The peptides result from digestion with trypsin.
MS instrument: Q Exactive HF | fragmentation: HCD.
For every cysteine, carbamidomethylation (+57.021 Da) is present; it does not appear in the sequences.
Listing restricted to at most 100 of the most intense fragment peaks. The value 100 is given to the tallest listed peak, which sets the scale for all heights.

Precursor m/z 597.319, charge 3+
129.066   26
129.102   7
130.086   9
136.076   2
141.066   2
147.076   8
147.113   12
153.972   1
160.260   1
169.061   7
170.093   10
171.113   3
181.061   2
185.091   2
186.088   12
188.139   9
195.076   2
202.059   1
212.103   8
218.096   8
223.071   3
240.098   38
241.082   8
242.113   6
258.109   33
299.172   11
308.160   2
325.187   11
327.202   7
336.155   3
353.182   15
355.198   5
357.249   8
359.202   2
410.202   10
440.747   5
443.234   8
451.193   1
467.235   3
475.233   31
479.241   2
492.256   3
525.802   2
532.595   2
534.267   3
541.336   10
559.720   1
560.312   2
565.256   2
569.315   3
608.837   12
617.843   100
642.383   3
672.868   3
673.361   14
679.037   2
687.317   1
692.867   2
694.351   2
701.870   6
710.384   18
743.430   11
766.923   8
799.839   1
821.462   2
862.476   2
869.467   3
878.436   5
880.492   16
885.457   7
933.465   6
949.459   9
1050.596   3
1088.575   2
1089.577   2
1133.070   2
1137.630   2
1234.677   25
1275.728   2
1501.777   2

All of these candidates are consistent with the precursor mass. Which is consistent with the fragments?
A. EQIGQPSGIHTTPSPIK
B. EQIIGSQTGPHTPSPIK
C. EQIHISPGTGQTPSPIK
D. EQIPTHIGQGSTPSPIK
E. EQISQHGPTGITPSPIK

Option A.

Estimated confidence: 99%
Annotated peaks: y1-H2O (129.102), y1-NH3 (130.086), y1 (147.113), IG internal (171.113), PS internal (185.091), GQ internal (186.088), b2-H2O (240.098), b2-NH3 (241.082), PSG internal (242.113), b2 (258.109), QIG internal (299.172), b3-H2O (353.182), PSGI internal (355.198), y3 (357.249), b4-H2O (410.202), y8++ (440.747), PSGIH internal (492.256), y10++ (525.802), y5 (541.336), y11-H2O++ (560.312), y11++ (569.315), y12-H2O++ (608.837), y12++ (617.843), y6 (642.383), y13-H2O++ (672.868), y13-NH3++ (673.361), y14-NH3++ (701.870), y14++ (710.384), y7 (743.430), y15++ (766.923), y8-H2O (862.476), y8 (880.492), y10 (1050.596), y11 (1137.630), y12 (1234.677)